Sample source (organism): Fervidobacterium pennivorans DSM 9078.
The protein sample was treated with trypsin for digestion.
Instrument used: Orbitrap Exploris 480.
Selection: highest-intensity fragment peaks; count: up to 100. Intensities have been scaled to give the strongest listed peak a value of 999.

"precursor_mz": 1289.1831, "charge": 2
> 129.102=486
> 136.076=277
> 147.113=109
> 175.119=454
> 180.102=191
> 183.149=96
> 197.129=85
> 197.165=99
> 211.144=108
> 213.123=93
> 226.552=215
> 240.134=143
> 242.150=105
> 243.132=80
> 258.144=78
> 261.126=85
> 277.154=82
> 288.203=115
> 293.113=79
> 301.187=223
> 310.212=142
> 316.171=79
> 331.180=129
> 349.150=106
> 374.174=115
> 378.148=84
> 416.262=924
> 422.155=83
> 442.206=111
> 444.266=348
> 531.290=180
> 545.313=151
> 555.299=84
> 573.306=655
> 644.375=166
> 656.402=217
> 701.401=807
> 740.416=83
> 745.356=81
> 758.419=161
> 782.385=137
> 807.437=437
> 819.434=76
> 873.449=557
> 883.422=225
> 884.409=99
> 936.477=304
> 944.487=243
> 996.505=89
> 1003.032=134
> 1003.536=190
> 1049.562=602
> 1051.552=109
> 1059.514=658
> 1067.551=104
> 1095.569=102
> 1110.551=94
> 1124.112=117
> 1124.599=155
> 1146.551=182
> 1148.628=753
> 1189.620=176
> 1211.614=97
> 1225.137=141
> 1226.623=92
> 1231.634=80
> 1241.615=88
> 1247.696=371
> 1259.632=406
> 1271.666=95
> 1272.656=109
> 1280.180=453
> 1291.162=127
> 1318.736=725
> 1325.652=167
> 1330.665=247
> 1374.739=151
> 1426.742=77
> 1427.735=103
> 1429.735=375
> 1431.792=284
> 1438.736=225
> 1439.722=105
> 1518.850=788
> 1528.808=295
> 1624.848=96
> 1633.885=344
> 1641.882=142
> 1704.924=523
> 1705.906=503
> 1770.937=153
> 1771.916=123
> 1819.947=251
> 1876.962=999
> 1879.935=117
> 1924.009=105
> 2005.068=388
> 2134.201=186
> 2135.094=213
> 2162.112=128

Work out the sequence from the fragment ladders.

Taking the precursor at m/z 1289.1831 with its charge of 2+, we get a neutral mass of 2576.352 Da.

y-ion series, C-terminus onward, starting at 19.018 (water plus a proton):
y1 175.119: +156.101 = R
y2 288.203: +113.084 = L/I
y3 416.262: +128.059 = Q
y4 531.290: +115.028 = D
y5 644.375: +113.085 = L/I
y6 807.437: +163.062 = Y
y7 936.477: +129.040 = E
y8 1049.562: +113.085 = L/I
y9 1148.628: +99.066 = V
y10 1247.696: +99.068 = V
y11 1318.736: +71.040 = A
y13 1518.850: +200.114 = perhaps L/I + S, or T + V (order unknown)
y14 1633.885: +115.035 = D
y15 1704.924: +71.039 = A
y16 1819.947: +115.023 = D
y17 1876.962: +57.015 = G
y18 2005.068: +128.106 = K
Remaining mass between the last y ion and MH+: 572.29 = a gap (residues unknown)

b series read N-terminus first; origin at a proton (1.007):
b 331.180: +330.173 = a gap (residues unknown)
b 444.266: +113.086 = L/I
b 573.306: +129.040 = E
b 701.401: +128.095 = K
b 758.419: +57.018 = G
b 873.449: +115.030 = D
b 944.487: +71.038 = A
b 1059.514: +115.027 = D
b 1146.551: +87.037 = S
b 1259.632: +113.081 = L/I
b 1330.665: +71.033 = A
b 1429.735: +99.070 = V
b 1528.808: +99.073 = V
b 1641.882: +113.074 = L/I
b 1770.937: +129.055 = E
b 2162.112: +391.175 = a gap (residues unknown)
From the final b ion to the full peptide (MH+, water subtracted): 397.24 = a gap (residues unknown)

Putting the steps together: [330.173]LEKGDADSLAVVLEYLDQLR. This is not a full sequence. Read L as L or I.

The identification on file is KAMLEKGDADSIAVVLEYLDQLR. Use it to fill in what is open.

330.173 = KAM (calculated 330.173)
Total: 2576.352 Da calculated, 2576.352 Da from the precursor.

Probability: 99%
Assigned peaks: y1 = 175.119; y2 = 288.203; y3 = 416.262; y4 = 531.290; y5 = 644.375; y6 = 807.437; y7 = 936.477; y8 = 1049.562; y9 = 1148.628; y10 = 1247.696; y11 = 1318.736; y13 = 1518.850; y14 = 1633.885; y15 = 1704.924; y16 = 1819.947; y17 = 1876.962; y18 = 2005.068; y18++ = 1003.032; y19++ = 1067.551; y20++ = 1124.112; y21++ = 1189.620; y22++ = 1225.137; b3 = 331.180; b4 = 444.266; b5 = 573.306; b6 = 701.401; b7 = 758.419; b8 = 873.449; b9 = 944.487; b10 = 1059.514; b11 = 1146.551; b12 = 1259.632; b13 = 1330.665; b14 = 1429.735; b15 = 1528.808; b16 = 1641.882; b17 = 1770.937; b20 = 2162.112; b5-H2O = 555.299; b7-H2O = 740.416; b12-H2O = 1241.615; b16-NH3 = 1624.848; a5 = 545.313; a12 = 1231.634; prec-H2O++ = 1280.180; internal EK-H2O = 240.134; internal QL = 242.150; internal LE = 243.132; internal EK = 258.144; internal YL = 277.154; internal EY = 293.113; internal AML = 316.171; internal MLE = 374.174; imm Y = 136.076; y18++ isotope = 1003.536